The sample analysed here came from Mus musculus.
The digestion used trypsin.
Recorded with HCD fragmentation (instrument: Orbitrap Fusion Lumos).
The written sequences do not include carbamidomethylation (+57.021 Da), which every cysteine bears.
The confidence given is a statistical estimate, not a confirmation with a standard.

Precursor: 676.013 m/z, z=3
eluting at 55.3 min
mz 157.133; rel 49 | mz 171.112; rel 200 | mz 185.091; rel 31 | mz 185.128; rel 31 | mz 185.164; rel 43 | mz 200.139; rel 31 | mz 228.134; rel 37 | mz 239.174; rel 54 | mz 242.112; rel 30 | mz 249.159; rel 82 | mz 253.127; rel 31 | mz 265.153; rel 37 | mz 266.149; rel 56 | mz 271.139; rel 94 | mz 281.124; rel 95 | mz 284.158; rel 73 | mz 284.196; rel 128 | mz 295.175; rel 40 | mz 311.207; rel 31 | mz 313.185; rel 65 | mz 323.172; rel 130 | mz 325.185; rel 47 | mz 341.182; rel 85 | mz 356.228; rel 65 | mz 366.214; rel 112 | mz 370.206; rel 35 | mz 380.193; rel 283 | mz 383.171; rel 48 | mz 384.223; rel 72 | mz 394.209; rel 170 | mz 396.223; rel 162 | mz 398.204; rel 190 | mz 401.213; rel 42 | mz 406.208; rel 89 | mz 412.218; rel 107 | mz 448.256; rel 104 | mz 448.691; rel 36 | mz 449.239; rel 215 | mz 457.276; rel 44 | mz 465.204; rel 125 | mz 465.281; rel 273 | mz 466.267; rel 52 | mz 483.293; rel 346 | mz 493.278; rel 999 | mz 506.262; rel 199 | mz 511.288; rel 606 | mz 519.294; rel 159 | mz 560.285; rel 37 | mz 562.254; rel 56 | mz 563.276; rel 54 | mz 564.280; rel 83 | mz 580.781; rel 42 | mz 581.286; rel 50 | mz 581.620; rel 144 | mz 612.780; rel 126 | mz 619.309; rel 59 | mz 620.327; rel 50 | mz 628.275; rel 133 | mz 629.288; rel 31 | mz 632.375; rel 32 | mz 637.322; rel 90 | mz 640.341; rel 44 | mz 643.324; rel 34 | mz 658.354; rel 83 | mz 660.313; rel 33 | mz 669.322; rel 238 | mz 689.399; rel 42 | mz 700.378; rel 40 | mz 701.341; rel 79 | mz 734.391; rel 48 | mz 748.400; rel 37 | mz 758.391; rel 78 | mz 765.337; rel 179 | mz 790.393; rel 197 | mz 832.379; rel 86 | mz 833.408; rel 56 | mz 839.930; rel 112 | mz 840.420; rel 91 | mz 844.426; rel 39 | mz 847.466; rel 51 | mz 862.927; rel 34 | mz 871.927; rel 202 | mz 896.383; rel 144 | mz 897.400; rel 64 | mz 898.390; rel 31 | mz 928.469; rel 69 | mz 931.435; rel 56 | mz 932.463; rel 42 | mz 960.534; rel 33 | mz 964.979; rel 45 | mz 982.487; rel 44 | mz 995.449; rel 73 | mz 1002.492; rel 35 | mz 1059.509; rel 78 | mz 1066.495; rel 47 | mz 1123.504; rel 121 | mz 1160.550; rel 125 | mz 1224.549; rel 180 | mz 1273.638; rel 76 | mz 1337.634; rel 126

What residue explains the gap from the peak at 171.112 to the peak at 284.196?
Gap 113.084: leucine or isoleucine (L/I), residue mass 113.084.

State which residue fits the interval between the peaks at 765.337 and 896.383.
Gap of 131.046 observed, consistent with residue mass 131.040 for methionine (M).

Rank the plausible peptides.
VAIYK[GG]LTGAVMHYGNM[Oxidation]K (confidence 99%)

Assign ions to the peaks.
465.204 → y4
628.275 → y5
765.337 → y6
383.171 → y6²⁺
896.383 → y7
448.691 → y7²⁺
995.449 → y8
1066.495 → y9
1123.504 → y10
562.254 → y10²⁺
1224.549 → y11
612.780 → y11²⁺
1337.634 → y12
669.322 → y12²⁺
790.393 → y13²⁺
871.927 → y14²⁺
581.620 → y14³⁺
928.469 → y15²⁺
619.309 → y15³⁺
171.112 → b2
284.196 → b3
689.399 → b5
401.213 → y4-CH4SO
564.280 → y5-CH4SO
701.341 → y6-CH4SO
832.379 → y7-CH4SO
1059.509 → y10-CH4SO
1160.550 → y11-CH4SO
580.781 → y11-CH4SO²⁺
1273.638 → y12-CH4SO
637.322 → y12-CH4SO²⁺
660.313 → y12-H2O²⁺
758.391 → y13-CH4SO²⁺
862.927 → y14-H2O²⁺
228.134 → int GAV
457.276 → int K[GG]LT
519.294 → int IYK[GG]
632.375 → int IYK[GG]L
581.286 → y11-CH4SO²⁺ iso1